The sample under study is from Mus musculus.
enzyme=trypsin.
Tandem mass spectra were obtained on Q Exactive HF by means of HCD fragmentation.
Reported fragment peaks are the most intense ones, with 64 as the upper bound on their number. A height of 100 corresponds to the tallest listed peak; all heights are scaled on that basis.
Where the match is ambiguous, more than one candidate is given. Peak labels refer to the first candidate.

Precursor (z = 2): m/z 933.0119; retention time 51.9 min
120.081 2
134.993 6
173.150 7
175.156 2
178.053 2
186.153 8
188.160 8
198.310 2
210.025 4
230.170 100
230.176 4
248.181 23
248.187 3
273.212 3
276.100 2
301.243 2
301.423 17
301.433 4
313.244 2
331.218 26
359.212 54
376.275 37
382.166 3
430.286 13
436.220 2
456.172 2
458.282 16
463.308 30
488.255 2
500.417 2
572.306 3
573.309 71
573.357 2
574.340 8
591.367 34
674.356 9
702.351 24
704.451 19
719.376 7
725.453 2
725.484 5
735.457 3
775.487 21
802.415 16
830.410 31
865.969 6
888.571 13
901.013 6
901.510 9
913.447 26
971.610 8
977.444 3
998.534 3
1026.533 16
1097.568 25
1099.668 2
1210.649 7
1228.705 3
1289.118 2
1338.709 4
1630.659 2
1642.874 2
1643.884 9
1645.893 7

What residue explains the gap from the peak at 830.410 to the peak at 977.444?
That is a gap of 147.034, so it matches methionine (M) with oxidation (residue mass 147.035).

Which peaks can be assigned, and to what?
intact tag 230.170; int. QM(ox) 276.100; a1 331.218; b1 359.212; y1 376.275; a2 430.286; b2 458.282; y2 463.308; b3 573.309; y3-H2O 573.357; y3-NH3 574.340; y3 591.367; a4 674.356; b4 702.351; y4 704.451; y5 775.487; a5 802.415; b5 830.410; y6 888.571; parent-CH4SO^2+ 901.013; parent-CH4SO^2+ iso1 901.510; b6-CH4SO 913.447; y7-CH4SO 971.610; b6 977.444; b7-CH4SO 1026.533; b8-CH4SO 1097.568; y8-CH4SO 1099.668; b9-CH4SO 1210.649; y9-CH4SO 1228.705; b10-CH4SO 1338.709

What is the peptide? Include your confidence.
(tmt)-EVDEQM(ox)LAIQSK(tmt)
How sure: near certain, 99%
Could also be: none

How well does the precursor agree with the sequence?
Theoretical m/z 933.0082; mass error +4.0 ppm.